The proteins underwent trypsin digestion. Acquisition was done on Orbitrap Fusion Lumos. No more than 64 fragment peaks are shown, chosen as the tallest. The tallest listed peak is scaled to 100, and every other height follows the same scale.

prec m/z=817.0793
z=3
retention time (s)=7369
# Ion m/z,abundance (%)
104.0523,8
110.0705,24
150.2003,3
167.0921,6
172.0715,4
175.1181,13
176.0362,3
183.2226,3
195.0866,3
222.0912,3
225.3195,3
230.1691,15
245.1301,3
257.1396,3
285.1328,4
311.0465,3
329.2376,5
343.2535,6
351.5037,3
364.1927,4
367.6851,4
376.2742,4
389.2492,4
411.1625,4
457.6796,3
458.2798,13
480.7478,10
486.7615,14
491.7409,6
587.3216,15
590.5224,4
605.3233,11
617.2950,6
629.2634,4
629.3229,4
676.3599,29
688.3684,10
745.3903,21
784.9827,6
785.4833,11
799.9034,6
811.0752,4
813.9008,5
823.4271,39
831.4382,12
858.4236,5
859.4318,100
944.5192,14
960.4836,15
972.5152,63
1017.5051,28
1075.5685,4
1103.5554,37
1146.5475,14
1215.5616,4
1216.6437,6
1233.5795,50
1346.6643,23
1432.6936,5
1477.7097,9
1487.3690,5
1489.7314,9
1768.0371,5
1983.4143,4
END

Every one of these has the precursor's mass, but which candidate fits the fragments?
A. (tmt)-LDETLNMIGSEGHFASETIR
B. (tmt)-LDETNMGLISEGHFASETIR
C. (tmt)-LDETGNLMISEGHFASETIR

Candidate C. b and y ions that find a matching peak: 19 for A, 21 for B and 24 for C.

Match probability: 99%
Explained peaks: 175.1181 y1, 389.2492 y3, 605.3233 y5, 676.3599 y6, 823.4271 y7, 960.4836 y8, 480.7478 y8++, 1017.5051 y9, 1146.5475 y10, 1233.5795 y11, 617.2950 y11++, 1346.6643 y12, 1477.7097 y13, 343.2535 b1, 458.2798 b2, 587.3216 b3, 688.3684 b4, 745.3903 b5, 859.4318 b6, 972.5152 b7, 1103.5554 b8, 1216.6437 b9, 1489.7314 b12, 813.9008 b13++, 1215.5616 y11-H2O, 831.4382 a6, 944.5192 a7, 1075.5685 a8, 811.0752 precursor-H2O+++, 167.0921 int GH-CO, 172.0715 int GN, 195.0866 int GH, 245.1301 int LM, 257.1396 int HF-CO, 285.1328 int HF, 411.1625 int SEGH, 104.0523 immonium M, 110.0705 immonium H, 230.1691 intact tag